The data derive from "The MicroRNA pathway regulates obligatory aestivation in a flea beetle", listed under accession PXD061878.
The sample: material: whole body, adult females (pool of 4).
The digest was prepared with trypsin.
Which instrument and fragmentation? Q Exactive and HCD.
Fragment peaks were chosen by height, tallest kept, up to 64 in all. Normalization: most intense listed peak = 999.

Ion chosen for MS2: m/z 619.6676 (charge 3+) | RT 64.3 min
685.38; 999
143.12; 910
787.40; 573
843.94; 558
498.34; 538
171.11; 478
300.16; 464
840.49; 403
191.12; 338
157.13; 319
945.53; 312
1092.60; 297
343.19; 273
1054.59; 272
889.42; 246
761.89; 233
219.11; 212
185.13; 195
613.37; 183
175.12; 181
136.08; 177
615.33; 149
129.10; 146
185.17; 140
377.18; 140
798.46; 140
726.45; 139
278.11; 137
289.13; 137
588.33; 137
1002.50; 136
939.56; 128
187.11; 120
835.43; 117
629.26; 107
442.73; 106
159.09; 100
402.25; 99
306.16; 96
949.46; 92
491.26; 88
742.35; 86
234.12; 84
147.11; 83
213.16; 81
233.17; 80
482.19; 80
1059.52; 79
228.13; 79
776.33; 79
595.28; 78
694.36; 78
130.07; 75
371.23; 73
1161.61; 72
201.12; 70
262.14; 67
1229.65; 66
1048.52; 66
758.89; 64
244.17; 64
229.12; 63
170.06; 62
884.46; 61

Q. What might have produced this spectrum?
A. AVIGEGTHFFIPWVQR
ID confidence: near certain

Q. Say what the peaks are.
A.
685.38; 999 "y(5)"
143.12; 910 "a(2)"
787.40; 573 "y(13)(2+)"
843.94; 558 "y(14)(2+)"
498.34; 538 "unassigned"
171.11; 478 "b(2)"
300.16; 464 "IGE internal"
840.49; 403 "unassigned"
191.12; 338 "unassigned"
157.13; 319 "unassigned"
945.53; 312 "y(7)"
1092.60; 297 "y(8)"
343.19; 273 "y(5)(2+)"
1054.59; 272 "unassigned"
889.42; 246 "unassigned"
761.89; 233 "unassigned"
219.11; 212 "unassigned"
185.13; 195 "unassigned"
613.37; 183 "unassigned"
175.12; 181 "y(1)"
136.08; 177 "unassigned"
615.33; 149 "y(9)(2+)"
129.10; 146 "unassigned"
185.17; 140 "VI-28 internal"
377.18; 140 "unassigned"
798.46; 140 "y(6)"
726.45; 139 "unassigned"
278.11; 137 "unassigned"
289.13; 137 "unassigned"
588.33; 137 "y(4)"
1002.50; 136 "unassigned"
939.56; 128 "unassigned"
187.11; 120 "unassigned"
835.43; 117 "y(14)-17(2+)"
629.26; 107 "unassigned"
442.73; 106 "unassigned"
159.09; 100 "imm(W)"
402.25; 99 "y(3)"
306.16; 96 "unassigned"
949.46; 92 "unassigned"
491.26; 88 "unassigned"
742.35; 86 "unassigned"
234.12; 84 "unassigned"
147.11; 83 "unassigned"
213.16; 81 "VI internal"
233.17; 80 "unassigned"
482.19; 80 "unassigned"
1059.52; 79 "b(10)"
228.13; 79 "VQ internal"
776.33; 79 "unassigned"
595.28; 78 "unassigned"
694.36; 78 "unassigned"
130.07; 75 "unassigned"
371.23; 73 "unassigned"
1161.61; 72 "unassigned"
201.12; 70 "unassigned"
262.14; 67 "unassigned"
1229.65; 66 "y(9)"
1048.52; 66 "unassigned"
758.89; 64 "y(12)(2+)"
244.17; 64 "unassigned"
229.12; 63 "unassigned"
170.06; 62 "unassigned"
884.46; 61 "y(15)-18(2+)"

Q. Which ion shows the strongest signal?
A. The peak at m/z 685.38 is y(5): the last 5 residues (PWVQR), charge 1+.

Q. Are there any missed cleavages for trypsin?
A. No, none.

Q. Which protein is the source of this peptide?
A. Prohibitin (PSYICH_LOCUS6938, A0A9P0CPU5), residues 49 to 64.